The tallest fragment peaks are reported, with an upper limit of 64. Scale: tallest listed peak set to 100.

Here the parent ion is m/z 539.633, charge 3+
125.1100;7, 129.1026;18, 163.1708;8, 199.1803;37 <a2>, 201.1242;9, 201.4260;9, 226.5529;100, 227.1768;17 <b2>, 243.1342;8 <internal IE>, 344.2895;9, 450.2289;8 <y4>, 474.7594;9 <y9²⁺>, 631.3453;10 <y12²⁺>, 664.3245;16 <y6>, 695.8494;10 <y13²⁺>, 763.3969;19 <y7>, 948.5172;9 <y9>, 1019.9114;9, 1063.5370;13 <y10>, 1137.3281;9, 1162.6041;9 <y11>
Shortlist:
1) IIEVVDGKVVDSTSR - very strong
Elemental formula: C69H121N19O25; Monoisotopic mass: 1615.8781 Da; Backbone bonds with an ion: 8 of 14; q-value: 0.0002; Species: Fervidobacterium gondwanense; Neutral mass: 1615.877 Da

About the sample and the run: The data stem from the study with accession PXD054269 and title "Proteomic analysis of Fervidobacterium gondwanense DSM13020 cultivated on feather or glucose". The sample analysed here came from Fervidobacterium gondwanense DSM 13020. Sample details: strain: DSM 13020; genome: CP126501. Enzyme used for proteolysis: trypsin. MS instrument: Orbitrap Exploris 480.